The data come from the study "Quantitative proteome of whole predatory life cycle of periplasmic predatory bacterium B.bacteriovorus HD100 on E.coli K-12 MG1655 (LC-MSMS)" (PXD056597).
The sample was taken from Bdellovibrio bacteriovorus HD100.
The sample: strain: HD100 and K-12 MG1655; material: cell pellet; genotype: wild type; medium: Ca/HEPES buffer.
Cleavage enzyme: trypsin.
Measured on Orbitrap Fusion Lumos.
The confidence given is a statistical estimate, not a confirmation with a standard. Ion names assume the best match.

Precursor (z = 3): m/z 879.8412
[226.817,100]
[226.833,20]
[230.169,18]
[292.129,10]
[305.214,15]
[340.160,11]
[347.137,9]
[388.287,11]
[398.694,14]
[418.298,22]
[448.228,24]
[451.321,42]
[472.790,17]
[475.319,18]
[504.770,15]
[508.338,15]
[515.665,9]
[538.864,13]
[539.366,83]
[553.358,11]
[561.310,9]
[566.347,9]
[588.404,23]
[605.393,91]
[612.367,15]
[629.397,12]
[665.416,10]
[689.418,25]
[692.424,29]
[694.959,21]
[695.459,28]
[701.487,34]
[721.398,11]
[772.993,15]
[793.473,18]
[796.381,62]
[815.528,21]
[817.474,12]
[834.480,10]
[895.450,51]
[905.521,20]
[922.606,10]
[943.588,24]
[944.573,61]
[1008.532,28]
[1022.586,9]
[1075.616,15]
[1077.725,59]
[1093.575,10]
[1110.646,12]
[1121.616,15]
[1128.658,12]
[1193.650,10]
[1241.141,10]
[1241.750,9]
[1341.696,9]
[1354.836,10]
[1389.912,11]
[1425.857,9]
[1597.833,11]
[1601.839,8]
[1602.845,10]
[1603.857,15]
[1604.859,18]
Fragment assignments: 305.21 whole tag; 451.32 y1; 475.32 b2; 508.34 y2; 588.40 b3; 605.39 y3; 692.42 y4; 701.49 b4; 793.47 y5; 815.53 b5; 944.57 b6; 1110.65 b8-H2O; 1128.66 b8; 1241.75 b9; 1354.84 b10; 1425.86 b11
Ranking:
- (+304.21)-GIILNEPSLIAYQQTSPGK(+304.21) | firm
PTMs: a TMTpro tag on the N-terminus and a TMTpro tag on K19 | Matched intensity: 30% | Cleavages seen: 14 of 18 | Source protein: Cell shape-determining protein MreB (mreB, Q6MMA0) | Location: 33-51 | Precursor neutral mass: 2636.502 Da